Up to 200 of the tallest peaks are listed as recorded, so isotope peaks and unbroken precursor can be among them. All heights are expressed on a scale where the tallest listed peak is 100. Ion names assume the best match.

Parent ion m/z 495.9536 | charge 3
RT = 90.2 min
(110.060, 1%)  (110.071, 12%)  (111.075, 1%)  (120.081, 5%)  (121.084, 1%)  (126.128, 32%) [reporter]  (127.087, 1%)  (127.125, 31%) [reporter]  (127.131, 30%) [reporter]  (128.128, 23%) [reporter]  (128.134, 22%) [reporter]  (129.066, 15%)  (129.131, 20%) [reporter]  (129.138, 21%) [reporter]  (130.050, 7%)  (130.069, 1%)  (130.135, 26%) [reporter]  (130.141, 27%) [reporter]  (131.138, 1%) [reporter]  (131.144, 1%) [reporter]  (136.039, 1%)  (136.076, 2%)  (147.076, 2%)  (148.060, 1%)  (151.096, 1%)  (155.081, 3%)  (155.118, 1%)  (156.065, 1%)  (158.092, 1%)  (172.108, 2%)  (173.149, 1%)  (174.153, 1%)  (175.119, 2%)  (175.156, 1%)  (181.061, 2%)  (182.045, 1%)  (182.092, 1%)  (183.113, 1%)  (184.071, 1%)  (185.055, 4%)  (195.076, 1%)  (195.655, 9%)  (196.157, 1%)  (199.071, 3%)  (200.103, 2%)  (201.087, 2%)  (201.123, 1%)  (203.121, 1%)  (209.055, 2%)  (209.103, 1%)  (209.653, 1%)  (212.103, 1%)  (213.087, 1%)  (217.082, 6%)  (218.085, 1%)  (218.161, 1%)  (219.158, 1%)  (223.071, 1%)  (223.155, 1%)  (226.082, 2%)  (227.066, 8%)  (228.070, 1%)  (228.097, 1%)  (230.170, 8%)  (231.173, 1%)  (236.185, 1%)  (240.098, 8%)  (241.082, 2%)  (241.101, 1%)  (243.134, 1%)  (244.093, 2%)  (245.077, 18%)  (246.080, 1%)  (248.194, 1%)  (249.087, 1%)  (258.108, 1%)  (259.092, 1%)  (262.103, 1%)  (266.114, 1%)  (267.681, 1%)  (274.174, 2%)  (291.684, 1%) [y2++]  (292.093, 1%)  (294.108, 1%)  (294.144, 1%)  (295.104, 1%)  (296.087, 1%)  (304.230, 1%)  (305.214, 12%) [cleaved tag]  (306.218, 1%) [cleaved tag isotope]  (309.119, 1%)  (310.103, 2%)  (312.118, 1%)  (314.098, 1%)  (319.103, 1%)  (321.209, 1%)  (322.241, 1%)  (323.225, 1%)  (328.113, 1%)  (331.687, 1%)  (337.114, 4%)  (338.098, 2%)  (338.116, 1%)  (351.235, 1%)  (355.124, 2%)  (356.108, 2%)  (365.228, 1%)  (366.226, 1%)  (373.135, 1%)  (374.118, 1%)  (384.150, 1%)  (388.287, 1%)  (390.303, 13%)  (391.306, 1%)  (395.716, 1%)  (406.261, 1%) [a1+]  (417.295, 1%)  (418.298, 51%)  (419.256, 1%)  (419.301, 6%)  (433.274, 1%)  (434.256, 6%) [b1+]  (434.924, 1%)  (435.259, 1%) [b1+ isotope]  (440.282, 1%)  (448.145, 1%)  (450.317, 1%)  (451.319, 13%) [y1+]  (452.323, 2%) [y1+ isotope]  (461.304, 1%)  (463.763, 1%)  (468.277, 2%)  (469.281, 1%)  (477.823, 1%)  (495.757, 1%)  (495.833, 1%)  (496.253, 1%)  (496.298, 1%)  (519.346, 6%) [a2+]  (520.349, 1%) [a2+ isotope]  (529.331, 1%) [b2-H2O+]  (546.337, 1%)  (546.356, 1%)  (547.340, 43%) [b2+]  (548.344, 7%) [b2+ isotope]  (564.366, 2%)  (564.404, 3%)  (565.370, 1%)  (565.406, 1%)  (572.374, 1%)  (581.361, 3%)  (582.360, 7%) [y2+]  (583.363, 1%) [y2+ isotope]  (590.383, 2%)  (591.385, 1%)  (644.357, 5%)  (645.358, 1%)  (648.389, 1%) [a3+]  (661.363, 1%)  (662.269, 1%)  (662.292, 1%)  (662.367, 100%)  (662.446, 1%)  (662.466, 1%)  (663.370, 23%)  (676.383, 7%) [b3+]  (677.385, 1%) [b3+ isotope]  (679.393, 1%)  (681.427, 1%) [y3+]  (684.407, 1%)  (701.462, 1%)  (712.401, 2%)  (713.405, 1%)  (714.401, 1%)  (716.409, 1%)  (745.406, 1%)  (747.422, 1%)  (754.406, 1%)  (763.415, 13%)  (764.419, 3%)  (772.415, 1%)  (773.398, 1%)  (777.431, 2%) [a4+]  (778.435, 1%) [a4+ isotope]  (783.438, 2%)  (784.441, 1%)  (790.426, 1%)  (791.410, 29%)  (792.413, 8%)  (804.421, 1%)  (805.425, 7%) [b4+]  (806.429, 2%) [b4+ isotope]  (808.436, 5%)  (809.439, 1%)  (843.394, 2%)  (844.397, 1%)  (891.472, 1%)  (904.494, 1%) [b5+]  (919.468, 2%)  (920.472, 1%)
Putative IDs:
1. [TMTpro]-ELEEVMK[TMTpro] (confidence 0.99)
Mass error: -1.1 ppm | Intensity explained: 42% | Backbone bonds with an ion: 6 of 6 | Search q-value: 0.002 | Source protein: Splicing regulatory glutamine/lysine-rich protein 1 (SREK1, Q8WXA9) | Species: Homo sapiens | Measured neutral mass: 1484.839 Da

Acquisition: The biological source of the sample is Homo sapiens. The peptides result from digestion with trypsin. MS instrument: Orbitrap Exploris 480 | fragmentation: HCD.